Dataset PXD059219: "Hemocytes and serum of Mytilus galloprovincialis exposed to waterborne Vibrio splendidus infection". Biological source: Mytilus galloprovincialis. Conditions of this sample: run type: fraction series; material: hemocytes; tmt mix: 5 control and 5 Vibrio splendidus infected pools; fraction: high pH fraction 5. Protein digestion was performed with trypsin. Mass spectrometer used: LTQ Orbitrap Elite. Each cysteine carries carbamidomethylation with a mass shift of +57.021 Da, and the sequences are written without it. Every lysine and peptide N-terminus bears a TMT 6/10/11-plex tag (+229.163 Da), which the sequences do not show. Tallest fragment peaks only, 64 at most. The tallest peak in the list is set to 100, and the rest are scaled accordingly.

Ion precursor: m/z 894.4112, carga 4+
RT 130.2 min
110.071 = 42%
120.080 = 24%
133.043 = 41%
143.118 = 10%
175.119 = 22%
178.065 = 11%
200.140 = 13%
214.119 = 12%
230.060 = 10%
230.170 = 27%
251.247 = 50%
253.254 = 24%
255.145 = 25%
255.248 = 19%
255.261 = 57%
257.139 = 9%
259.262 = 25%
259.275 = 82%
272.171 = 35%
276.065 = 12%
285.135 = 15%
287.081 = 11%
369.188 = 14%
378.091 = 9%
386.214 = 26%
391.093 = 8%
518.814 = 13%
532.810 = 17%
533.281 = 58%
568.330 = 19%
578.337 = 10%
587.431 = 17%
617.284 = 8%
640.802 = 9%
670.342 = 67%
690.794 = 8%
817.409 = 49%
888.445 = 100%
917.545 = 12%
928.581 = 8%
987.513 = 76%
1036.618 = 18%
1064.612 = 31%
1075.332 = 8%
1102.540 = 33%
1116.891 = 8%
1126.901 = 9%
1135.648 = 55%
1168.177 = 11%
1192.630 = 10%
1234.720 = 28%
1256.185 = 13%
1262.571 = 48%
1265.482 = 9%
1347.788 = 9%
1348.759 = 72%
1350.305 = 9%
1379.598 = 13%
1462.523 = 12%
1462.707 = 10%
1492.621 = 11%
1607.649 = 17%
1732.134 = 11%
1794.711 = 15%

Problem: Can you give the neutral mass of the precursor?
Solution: 3573.616 Da [(m/z − 1.00728) × 4].

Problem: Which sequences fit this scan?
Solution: KGSEGFAVNLCCGEDDDCDVAFHFNPR - 99%

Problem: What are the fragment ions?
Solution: 110.071: immonium H; 120.080: immonium F; 133.043: immonium C(cam); 175.119: y1+; 214.119: int VN; 230.170: tag ion; 255.145: y2-NH3+; 257.139: int FH-CO; 272.171: y2+; 276.065: int DC; 285.135: int FH; 369.188: y3-NH3+; 378.091: int CCG; 386.214: y3+; 391.093: int DDC; 532.810: b6++; 533.281: y4+; 568.330: b7++; 587.431: b1+; 670.342: y5+; 817.409: y6+; 888.445: y7+; 917.545: b5+; 987.513: y8+; 1036.618: a6+; 1064.612: b6+; 1102.540: y9+; 1135.648: b7+; 1234.720: b8+; 1262.571: y10+; 1348.759: b9+; 1379.598: b21++; 1492.621: y12+; 1607.649: y13+